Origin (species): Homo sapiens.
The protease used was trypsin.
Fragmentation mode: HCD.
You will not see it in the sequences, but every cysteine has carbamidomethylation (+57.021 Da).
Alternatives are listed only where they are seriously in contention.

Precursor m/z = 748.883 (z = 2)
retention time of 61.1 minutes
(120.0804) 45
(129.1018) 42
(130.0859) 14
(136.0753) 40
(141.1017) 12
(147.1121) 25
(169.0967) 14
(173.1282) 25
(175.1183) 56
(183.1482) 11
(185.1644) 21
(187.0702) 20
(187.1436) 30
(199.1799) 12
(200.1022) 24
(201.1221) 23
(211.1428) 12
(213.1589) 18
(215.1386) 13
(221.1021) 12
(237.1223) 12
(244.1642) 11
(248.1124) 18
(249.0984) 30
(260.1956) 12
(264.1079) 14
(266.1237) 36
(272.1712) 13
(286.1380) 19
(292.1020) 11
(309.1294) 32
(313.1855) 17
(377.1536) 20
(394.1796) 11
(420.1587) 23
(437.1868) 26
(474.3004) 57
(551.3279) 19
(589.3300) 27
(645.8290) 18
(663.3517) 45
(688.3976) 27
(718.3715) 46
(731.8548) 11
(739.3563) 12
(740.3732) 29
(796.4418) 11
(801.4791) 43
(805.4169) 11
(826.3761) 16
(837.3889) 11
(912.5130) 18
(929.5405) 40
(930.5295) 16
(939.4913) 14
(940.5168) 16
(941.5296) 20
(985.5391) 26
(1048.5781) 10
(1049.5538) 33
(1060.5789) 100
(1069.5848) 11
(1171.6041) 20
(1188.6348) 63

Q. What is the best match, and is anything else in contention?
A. (+43.01)-QHQMQLVDSIVR
Certainty: 99%

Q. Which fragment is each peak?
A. 173.1282 = int(SI-CO), 175.1183 = y1, 185.1644 = int(LV-CO), 201.1221 = int(SI), 213.1589 = int(LV), 266.1237 = int(HQ), 292.1020 = b2-NH3, 309.1294 = b2, 420.1587 = b3-NH3, 437.1868 = b3, 474.3004 = y4, 589.3300 = y5, 663.3517 = y11++, 688.3976 = y6, 740.3732 = precursor-NH3++, 801.4791 = y7, 912.5130 = y8-NH3, 929.5405 = y8, 1060.5789 = y9, 1171.6041 = y10-NH3, 1188.6348 = y10

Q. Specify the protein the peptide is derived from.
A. Nucleoprotein TPR (TPR, P12270), residues 598 to 609.

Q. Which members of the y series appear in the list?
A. y1, y4, y5, y6, y7, y8, y9, y10 and y11.